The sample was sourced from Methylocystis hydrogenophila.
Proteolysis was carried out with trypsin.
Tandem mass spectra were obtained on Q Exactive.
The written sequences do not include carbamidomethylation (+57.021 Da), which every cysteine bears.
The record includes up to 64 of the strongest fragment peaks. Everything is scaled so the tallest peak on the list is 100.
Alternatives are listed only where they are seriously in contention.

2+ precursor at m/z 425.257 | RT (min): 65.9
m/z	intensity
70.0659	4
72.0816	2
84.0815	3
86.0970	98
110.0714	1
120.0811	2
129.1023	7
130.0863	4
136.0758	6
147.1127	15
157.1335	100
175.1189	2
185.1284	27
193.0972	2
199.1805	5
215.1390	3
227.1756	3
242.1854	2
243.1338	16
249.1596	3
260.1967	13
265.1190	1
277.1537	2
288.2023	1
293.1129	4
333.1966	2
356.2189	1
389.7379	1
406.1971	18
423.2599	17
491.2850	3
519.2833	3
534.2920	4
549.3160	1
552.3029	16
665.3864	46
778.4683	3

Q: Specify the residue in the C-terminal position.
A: That is lysine (K).

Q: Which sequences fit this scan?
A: ALLEYLK (99%)

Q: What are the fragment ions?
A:
y1+ +K: 147.1127
y2+ +L: 260.1967
y3+ +Y: 423.2599
y4+ +E: 552.3029
y5+ +L: 665.3864
y5++: 333.1966
y6+ +L: 778.4683
y6++: 389.7379
b2+ +AL: 185.1284
y1-H2O+: 129.1023
y1-NH3+: 130.0863
y2-H2O+: 242.1854
y4-H2O+: 534.2920
a2+: 157.1335
internal-LL-CO: 199.1805
internal-LE-CO: 215.1390
internal-LL: 227.1756
internal-LE: 243.1338
internal-YL-CO: 249.1596
internal-EY-CO: 265.1190
internal-YL: 277.1537
internal-EY: 293.1129
internal-LLE: 356.2189
internal-LEY: 406.1971
internal-LLEY: 519.2833
imm. K-NH3: 84.0815
imm. L/I: 86.0970
imm. Y: 136.0758

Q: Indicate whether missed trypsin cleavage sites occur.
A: No missed cleavages.

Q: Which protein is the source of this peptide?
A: Cytochrome c domain-containing protein (LMG27198_11230, A0A9W6GSN4, Methylocystis echinoides), residues 569 to 575 (shared; other genes: 4).

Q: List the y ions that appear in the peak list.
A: y1, y2, y3, y4, y5 and y6.

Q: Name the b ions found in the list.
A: b2.